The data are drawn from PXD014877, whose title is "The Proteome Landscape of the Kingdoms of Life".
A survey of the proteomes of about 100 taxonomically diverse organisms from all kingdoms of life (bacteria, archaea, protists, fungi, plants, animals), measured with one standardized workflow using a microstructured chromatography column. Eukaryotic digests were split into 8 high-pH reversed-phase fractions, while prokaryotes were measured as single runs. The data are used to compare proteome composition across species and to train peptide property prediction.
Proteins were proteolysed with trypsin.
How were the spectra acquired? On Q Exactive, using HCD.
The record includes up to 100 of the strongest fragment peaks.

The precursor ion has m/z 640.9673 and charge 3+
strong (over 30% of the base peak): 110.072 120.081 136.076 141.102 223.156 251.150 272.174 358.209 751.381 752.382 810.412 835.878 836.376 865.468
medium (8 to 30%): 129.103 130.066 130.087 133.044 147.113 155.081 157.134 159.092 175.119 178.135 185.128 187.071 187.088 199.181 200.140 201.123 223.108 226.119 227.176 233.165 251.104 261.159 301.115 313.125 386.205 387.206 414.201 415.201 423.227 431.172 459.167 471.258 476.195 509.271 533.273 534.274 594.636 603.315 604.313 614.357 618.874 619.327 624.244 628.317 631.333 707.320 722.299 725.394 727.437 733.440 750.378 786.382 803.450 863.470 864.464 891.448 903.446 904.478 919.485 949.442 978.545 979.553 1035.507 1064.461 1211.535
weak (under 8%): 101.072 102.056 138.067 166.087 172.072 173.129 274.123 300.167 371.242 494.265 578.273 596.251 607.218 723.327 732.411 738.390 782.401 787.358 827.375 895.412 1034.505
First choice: HIPGASFFDIEEC[+57.0215]RDK
P(correct): 99%
Theoretical neutral mass: 1919.8836 Da
Share of listed intensity explained: 32%
Backbone bonds with an ion: 9 of 15
Source protein: Thiosulfate sulfurtransferase (TST, F1NDP5)
Position in protein: 52-67
Taxon: Gallus gallus
Fragment assignments: 102.056 imm(E) | 110.072 imm(H) | 120.081 imm(F) | 129.103 y1-18 | 130.087 y1-17 | 133.044 imm(C(cam)) | 147.113 y1 | 223.156 a2 | 226.119 int PGA | 251.150 b2 | 534.274 b10-18^2 | 578.273 y4 | 707.320 y5 | 723.327 y11^2 | 787.358 y13^2 | 827.375 y14-17^2 | 835.878 y14^2 | 836.376 y14^2 13C | 949.442 y7 | 1064.461 y8 | 1211.535 y9